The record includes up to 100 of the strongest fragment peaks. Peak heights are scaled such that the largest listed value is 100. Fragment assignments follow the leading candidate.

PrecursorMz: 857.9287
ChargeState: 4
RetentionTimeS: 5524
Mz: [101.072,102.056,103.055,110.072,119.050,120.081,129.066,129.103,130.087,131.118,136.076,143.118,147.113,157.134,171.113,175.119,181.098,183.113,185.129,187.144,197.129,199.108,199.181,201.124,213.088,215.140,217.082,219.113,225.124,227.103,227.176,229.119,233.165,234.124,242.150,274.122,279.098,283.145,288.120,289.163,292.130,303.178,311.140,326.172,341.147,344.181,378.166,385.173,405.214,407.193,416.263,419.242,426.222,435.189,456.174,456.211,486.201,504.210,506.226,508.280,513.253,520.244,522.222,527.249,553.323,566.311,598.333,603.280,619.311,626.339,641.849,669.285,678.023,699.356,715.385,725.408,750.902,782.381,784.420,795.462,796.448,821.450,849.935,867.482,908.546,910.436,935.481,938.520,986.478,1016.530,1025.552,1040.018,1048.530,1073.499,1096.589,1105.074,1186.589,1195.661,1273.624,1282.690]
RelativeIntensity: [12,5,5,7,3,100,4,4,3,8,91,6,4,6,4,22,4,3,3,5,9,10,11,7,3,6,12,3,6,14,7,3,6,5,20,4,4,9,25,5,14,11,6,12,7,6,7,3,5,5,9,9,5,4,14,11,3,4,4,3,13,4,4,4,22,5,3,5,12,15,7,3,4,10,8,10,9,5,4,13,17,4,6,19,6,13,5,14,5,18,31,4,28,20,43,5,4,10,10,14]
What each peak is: 101.072: imm. Q, 102.056: imm. E, 110.072: imm. H, 120.081: imm. F, 136.076: imm. Y, 175.119: y1, 225.124: b2-NH3, 242.150: b2, 303.178: y2, 326.172: internal LTE-H2O, 341.147: internal PEN, 344.181: internal LTE, 378.166: internal YDV, 405.214: b3, 416.263: y3, 456.174: internal PEND, 506.226: internal QYDV, 520.244: b4, 553.323: y4, 619.311: b5, 699.356: y16+++, 782.381: b6, 795.462: y5, 908.546: y6, 910.436: b7, 935.481: y14++, 1016.530: y16-CH4SO++, 1040.018: y16-NH3++, 1048.530: y16++, 1073.499: b8, 1105.074: y17++
Call: LQYDVYQYFLPENDLTEEM[Oxidation]LLK[GG]HLQR
Assignment confidence: 99%
Close rivals: none
Monoisotopic mass: 3427.6758 Da; Explained intensity: 48%; Bond coverage: 16 of 25; From protein: Transmembrane 7 superfamily member 3 (TM7SF3, Q9NS93); Location: 192-217; Measured neutral mass: 3427.686 Da

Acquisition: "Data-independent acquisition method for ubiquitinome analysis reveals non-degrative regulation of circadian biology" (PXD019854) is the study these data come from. Sample species: Homo sapiens. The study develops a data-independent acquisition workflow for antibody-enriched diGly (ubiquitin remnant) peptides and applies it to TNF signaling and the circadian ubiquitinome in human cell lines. Lysis in SDC buffer, reduction/alkylation, trypsin/LysC digestion; basic reversed-phase fractionation into 96 fractions concatenated into pools; K-ε-GG antibody diGly enrichment; nanoLC (50 cm C18) on Q Exactive HF-X, DDA Top12 HCD for library. The peptides come from proteins digested with trypsin. Fragmentation: HCD.